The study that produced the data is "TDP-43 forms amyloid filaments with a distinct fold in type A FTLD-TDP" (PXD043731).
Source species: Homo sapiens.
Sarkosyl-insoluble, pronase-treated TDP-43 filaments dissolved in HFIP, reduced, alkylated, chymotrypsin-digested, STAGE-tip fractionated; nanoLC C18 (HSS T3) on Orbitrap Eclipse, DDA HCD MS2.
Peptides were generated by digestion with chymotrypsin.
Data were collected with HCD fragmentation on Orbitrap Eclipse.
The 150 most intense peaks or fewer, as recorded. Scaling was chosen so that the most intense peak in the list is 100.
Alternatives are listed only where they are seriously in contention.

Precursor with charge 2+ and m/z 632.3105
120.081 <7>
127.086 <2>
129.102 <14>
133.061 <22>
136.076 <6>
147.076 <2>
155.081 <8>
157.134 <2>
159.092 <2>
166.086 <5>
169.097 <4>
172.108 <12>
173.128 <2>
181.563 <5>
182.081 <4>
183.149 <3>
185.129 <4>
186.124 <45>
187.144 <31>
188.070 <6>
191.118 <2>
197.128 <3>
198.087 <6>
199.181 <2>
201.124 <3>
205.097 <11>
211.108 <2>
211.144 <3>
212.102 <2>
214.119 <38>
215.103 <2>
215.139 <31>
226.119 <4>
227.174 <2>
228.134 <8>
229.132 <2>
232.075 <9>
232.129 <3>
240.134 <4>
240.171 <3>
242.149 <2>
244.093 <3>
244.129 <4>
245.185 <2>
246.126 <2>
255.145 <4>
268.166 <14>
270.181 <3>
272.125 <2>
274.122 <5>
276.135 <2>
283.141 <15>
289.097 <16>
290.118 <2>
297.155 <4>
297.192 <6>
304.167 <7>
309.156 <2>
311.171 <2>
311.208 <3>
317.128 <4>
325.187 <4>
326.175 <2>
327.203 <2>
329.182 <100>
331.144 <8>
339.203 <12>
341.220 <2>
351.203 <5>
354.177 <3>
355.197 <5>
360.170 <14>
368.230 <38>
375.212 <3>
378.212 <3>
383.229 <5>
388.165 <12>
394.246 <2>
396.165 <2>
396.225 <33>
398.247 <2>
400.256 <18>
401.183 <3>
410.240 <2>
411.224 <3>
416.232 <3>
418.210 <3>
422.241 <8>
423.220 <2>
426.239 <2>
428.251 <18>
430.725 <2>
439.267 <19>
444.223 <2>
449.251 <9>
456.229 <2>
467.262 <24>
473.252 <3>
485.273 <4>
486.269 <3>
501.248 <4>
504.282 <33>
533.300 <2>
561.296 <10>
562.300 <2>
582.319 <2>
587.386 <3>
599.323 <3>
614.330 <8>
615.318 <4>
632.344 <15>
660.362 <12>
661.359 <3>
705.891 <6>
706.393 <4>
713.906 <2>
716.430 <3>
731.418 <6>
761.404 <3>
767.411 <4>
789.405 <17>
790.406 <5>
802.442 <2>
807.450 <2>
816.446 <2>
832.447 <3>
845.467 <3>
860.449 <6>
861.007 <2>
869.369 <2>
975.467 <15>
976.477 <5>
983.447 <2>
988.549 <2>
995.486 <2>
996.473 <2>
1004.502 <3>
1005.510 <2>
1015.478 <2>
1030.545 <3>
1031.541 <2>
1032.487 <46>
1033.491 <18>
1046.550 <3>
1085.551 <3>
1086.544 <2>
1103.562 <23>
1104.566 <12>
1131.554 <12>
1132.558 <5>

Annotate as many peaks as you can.
120.081  imm. F
133.061  y1
159.092  imm. W
214.119  y2-H2O
215.103  y2-NH3
232.129  y2
272.125  y3-NH3
375.212  b3
430.725  b7²⁺
533.300  a4
561.296  b4
562.300  b4 13C
660.362  b5
661.359  b5 13C
761.404  a6
789.405  b6
790.406  b6 13C
832.447  a7
860.449  b7
975.467  b8
976.477  b8 13C
1032.487  b9
1033.491  b9 13C
1103.562  a10
1104.566  a10 13C
1131.554  b10
1132.558  b10 13C

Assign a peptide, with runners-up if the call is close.
RFAWVEADGVN
Certainty: 99%
Alternatives: none

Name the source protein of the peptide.
V-type proton ATPase subunit H (ATP6V1H, Q9UI12), residues 215 to 225.